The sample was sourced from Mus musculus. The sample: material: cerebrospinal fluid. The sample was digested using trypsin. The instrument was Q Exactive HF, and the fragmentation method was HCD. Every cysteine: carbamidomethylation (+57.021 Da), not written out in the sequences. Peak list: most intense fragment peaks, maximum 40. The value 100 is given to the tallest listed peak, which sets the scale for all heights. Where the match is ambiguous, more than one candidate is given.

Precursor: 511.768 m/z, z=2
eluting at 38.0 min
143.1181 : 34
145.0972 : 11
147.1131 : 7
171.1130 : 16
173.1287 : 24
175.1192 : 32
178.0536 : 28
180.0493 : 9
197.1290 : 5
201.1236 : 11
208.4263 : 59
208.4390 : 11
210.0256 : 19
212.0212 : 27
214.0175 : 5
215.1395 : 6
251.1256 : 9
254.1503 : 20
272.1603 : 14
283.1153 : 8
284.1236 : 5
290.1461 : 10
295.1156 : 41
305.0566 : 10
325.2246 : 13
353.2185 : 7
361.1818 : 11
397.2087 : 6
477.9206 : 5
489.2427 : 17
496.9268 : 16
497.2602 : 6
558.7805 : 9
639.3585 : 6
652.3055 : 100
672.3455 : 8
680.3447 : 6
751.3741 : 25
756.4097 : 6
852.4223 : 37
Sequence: GLTVYQGER 99%
Theoretical neutral mass: 1021.5193 Da
Explained intensity: 51%
Bond coverage: 6 of 8
Source protein: Hephaestin (Heph, Q9Z0Z4)
Residues: 976-984
Protein's organism: Mus musculus
Order not fixed by the main ion series: G1-L2, G7-E8
Fragment annotation:
143.1181: a2
171.1130: b2
173.1287: TV-CO internal
175.1192: y1
197.1290: LT-H2O internal
201.1236: TV internal
215.1395: LT internal
254.1503: b3-H2O
272.1603: b3
353.2185: b4-H2O
361.1818: y3
489.2427: y4
652.3055: y5
751.3741: y6
852.4223: y7